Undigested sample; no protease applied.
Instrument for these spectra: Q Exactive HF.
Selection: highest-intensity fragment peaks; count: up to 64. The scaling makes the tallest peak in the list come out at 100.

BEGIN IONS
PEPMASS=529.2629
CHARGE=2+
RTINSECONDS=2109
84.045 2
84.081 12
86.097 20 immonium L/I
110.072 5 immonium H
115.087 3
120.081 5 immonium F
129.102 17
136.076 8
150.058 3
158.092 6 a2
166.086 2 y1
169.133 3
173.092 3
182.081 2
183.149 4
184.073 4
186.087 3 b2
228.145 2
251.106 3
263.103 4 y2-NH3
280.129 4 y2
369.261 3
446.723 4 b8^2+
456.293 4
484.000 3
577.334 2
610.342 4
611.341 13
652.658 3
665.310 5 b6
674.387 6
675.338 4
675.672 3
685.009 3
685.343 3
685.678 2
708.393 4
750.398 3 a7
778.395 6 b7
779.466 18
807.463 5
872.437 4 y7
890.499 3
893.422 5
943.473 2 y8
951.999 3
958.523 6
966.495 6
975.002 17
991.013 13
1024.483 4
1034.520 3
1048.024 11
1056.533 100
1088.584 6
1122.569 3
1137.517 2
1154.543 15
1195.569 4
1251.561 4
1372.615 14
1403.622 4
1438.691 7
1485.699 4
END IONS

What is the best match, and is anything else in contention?
NAADRHINF
Estimated confidence: 99%

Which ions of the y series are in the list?
y1, y2, y7 and y8.

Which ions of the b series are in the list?
b2, b6, b7 and b8.